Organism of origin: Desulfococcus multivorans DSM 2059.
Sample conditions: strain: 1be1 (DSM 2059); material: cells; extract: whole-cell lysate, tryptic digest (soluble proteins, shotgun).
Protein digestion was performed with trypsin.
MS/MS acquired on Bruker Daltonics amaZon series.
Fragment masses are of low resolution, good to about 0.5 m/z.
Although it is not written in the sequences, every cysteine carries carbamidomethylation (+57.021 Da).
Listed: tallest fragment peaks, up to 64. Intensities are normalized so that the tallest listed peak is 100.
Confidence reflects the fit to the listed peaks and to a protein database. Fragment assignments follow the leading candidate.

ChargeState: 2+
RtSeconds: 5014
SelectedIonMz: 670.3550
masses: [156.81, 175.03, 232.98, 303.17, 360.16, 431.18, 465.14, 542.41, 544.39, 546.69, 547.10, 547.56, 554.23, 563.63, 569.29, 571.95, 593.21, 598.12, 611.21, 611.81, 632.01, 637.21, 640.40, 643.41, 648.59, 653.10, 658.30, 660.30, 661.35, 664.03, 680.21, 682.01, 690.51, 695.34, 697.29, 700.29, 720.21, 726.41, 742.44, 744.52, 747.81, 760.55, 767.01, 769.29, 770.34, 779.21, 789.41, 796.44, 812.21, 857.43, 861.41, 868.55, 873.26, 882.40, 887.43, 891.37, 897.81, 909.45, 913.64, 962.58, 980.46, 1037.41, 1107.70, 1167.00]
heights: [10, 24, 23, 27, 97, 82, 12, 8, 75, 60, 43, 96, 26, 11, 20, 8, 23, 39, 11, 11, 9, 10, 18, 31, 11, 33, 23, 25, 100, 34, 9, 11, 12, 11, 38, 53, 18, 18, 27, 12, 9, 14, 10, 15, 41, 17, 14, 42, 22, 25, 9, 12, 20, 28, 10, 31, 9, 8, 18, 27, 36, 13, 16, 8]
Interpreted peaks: 175.03 -> y1, 232.98 -> b2, 303.17 -> y2, 360.16 -> y3, 431.18 -> y4, 465.14 -> b4-H2O, 544.39 -> y5, 554.23 -> y10++, 598.12 -> b5, 643.41 -> y6, 661.35 -> p-H2O++, 697.29 -> b6, 742.44 -> y7, 796.44 -> b7, 857.43 -> y8, 891.37 -> b8-H2O, 909.45 -> b8, 980.46 -> b9, 1037.41 -> b10, 1107.70 -> y10
Peptide: TMSYDVVIAGQR
Chance of being right: 99%
Chemical formula: C57H94N16O19S
Theoretical neutral mass: 1338.6602 Da
Explained intensity: 46%
Bonds covered: 9 of 11
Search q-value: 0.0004
Organism: Desulfococcus multivorans
Measured neutral mass: 1338.695 Da
Order not shown by the fragments: T1-M2, S3-Y4